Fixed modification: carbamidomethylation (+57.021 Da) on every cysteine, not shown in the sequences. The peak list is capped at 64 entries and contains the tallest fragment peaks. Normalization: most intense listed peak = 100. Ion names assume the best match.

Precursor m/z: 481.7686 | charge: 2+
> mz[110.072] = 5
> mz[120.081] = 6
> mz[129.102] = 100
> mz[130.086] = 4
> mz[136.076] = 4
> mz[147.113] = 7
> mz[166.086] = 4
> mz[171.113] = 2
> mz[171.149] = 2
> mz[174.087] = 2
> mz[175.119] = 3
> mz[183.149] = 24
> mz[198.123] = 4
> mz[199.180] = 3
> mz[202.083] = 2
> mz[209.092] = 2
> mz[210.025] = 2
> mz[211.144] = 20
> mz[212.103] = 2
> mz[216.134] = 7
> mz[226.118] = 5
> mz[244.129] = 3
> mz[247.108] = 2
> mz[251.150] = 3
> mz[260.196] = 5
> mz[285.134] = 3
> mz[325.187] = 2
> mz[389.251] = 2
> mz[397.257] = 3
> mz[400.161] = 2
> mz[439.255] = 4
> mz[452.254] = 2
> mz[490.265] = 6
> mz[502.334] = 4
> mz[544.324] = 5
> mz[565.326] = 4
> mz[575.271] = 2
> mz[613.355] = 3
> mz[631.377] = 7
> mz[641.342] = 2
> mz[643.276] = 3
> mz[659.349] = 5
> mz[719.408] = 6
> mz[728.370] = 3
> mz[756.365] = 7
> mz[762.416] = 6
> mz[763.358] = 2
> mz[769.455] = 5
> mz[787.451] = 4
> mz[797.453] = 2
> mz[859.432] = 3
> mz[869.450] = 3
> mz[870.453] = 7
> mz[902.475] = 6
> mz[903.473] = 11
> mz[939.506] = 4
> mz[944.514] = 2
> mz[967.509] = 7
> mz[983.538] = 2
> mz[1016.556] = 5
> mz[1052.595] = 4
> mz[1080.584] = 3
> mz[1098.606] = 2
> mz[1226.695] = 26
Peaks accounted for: nothing assigned
Candidate peptides: no peptide assigned
Neutral mass: 961.523 Da

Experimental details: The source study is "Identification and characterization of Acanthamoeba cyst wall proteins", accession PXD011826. The analysed material came from Acanthamoeba castellanii str. Neff. Proteomic identification of cyst wall proteins of Acanthamoeba castellanii from purified mature cyst walls. Biological replicates were digested in solution or in gel with trypsin or chymotrypsin and analysed by LC-MS/MS to identify lectin families. The sample: strain: Neff; material: purified mature cyst walls. Digestion: trypsin.